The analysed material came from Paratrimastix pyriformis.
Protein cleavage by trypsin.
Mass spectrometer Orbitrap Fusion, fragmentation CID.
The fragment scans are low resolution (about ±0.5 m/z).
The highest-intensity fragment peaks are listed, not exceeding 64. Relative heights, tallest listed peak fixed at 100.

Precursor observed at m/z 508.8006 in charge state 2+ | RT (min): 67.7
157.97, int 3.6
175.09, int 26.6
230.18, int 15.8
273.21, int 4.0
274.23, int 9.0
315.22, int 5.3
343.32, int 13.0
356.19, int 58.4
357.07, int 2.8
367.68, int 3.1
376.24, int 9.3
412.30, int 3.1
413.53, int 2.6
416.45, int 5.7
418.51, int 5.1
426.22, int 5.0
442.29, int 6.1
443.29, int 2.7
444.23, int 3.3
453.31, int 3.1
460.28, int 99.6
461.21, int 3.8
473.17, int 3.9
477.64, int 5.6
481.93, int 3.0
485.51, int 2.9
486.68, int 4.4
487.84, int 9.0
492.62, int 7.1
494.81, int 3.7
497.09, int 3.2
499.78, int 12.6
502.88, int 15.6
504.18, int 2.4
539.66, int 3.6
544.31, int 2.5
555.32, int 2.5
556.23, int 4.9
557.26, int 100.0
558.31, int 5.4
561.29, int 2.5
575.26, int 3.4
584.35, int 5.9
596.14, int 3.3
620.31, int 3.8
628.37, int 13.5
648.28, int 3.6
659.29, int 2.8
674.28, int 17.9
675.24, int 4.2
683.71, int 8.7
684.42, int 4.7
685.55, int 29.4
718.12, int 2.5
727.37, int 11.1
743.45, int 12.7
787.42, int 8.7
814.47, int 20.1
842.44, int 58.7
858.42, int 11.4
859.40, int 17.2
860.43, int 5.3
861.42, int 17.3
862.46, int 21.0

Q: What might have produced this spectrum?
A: (tmt)-LVDDAVR (prob. 0.95)

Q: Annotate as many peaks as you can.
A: y1 at 175.09, y2 at 274.23, a1 at 315.22, b1 at 343.32, y4 at 460.28, y4 isotope at 461.21, p-H2O^2+ at 499.78, b3 at 557.26, y5 at 575.26, y6 at 674.28, y6 isotope at 675.24, b5 at 743.45, a6 at 814.47, b6 at 842.44

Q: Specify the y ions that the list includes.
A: y1, y2, y4, y5 and y6.